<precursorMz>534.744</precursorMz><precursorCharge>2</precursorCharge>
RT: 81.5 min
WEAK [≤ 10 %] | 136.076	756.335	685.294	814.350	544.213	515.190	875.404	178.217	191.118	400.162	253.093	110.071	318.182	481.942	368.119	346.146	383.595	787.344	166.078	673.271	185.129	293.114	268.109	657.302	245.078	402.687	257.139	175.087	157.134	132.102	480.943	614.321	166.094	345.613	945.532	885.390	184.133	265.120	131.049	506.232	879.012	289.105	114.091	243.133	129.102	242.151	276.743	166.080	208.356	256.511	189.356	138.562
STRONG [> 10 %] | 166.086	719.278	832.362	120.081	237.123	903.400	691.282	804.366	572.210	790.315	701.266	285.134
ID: FHDDGFLAF
Probability: 99%
Formula: C52H65N11O14
Calculated monoisotopic mass: 1067.4712 Da
Explained intensity: 79%
Organism: Homo sapiens
Observed mass: 1067.473 Da
Order not shown by the fragments: F1-H2
Peak identities:
- 110.07: Imm-H
- 120.08: Imm-F
- 157.13: internal LA-CO
- 166.09: y1
- 185.13: internal LA
- 237.12: y2
- 253.09: internal HD
- 257.14: a2
- 285.13: b2
- 318.18: internal GFL
- 368.12: internal HDD
- 400.16: b3
- 515.19: b4
- 544.21: a5
- 572.21: b5
- 691.28: a6
- 701.27: b6-H2O
- 719.28: b6
- 804.37: a7
- 814.35: b7-H2O
- 832.36: b7
- 875.40: a8
- 885.39: b8-H2O
- 903.40: b8

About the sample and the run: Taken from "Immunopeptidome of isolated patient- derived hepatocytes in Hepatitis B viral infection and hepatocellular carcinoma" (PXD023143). Sample source (organism): Homo sapiens. Sample conditions: extract: HLA-I bound peptides (immunoprecipitation). Data were acquired on peptides that had not been treated with a protease. Which instrument and fragmentation? Orbitrap Fusion Lumos and HCD.